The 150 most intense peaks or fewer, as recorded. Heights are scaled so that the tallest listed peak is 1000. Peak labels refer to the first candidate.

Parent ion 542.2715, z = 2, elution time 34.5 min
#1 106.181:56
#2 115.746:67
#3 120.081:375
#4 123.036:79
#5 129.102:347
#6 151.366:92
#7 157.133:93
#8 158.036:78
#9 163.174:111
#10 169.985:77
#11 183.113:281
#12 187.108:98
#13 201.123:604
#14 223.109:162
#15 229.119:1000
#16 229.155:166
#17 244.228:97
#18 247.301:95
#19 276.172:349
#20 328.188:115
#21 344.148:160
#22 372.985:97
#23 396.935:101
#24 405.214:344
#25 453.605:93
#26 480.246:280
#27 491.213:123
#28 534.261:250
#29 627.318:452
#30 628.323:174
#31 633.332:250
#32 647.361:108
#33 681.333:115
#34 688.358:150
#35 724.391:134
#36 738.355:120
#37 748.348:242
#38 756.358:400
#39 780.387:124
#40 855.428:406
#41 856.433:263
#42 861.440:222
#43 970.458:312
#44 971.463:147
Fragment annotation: 223.109 y2 +FG, 480.246 y4 +KE, 627.318 y5 +F, 756.358 y6 +E, 855.428 y7 +V, 970.458 y8 +D, 229.119 b2 +LD, 328.188 b3 +V, 861.440 b7, 738.355 y6-H2O, 201.123 a2, 276.172 internal FK, 344.148 internal DVE, 405.214 internal EFK, 491.213 internal DVEF, 534.261 internal EFKE, 120.081 Imm-F, 628.323 y5 13C, 856.433 y7 13C, 971.463 y8 13C
Peptide: LDVEFKEFG 0.99
PTMs: none | Formula: C51H74N10O16 | Monoisotopic mass: 1082.5284 Da | Explained intensity: 67% | From protein: Heavy metal-binding domain-containing protein (FEAC_28580, A0A0D8FQK1) | Location: 112-120 | Taxon: Ferrimicrobium acidiphilum | Observed mass: 1082.528 Da

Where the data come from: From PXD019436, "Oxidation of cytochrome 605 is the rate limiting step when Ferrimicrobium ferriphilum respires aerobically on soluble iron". Sample species: Ferrimicrobium acidiphilum DSM 19497. Sample conditions: strain: DSM 19497; material: cells. Enzymatic digestion was performed using trypsin. Precursors were fragmented using HCD; instrument: Orbitrap Fusion.